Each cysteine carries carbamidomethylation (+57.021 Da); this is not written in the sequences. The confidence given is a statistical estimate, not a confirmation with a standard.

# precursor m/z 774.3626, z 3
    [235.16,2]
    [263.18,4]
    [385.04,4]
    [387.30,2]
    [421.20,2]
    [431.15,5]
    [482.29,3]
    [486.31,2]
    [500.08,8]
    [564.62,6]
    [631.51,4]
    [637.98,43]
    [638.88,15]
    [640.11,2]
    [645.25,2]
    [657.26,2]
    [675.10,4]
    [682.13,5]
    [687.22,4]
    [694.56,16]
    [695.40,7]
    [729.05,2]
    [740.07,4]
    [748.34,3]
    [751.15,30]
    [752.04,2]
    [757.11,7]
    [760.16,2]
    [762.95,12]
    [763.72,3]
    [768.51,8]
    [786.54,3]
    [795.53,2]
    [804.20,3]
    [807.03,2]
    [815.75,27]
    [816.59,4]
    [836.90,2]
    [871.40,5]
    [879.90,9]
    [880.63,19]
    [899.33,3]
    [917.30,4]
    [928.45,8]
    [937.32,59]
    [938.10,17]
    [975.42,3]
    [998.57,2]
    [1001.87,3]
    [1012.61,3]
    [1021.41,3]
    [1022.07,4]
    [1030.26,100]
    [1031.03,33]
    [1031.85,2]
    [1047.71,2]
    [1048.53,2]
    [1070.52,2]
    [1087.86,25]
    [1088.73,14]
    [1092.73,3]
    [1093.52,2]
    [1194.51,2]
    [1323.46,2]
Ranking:
1. FDGENEELIFEDDHPFIVR - firm, 99%
Modifications: none; Chemical formula: C105H149N25O35; Monoisotopic mass: 2320.0648 Da; Precursor mass error: +0.5 ppm; Share of listed intensity explained: 58%; Precursor neutral mass: 2320.066 Da
Peaks accounted for:
mz,ion
235.16,a2
263.18,b2
387.30,y3
431.15,b4-H2O
500.08,y8²⁺
631.51,y5
637.98,y10²⁺
694.56,y11²⁺
751.15,y12²⁺
815.75,y13²⁺
879.90,y14²⁺
917.30,b8-NH3
937.32,y15²⁺
998.57,y8
1030.26,y17²⁺
1087.86,y18²⁺
1194.51,b10
1323.46,b11

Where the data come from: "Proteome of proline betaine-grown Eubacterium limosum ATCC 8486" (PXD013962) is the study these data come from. This one is from Eubacterium limosum. Experimental condition: strain: ATCC 8486; material: cells; medium: defined medium with 50 mM proline betaine; treatment: growth substrate proline betaine. The protease here was trypsin. The experiment used Orbitrap Fusion as its mass spectrometer. Fragment tolerance: 0.5 m/z.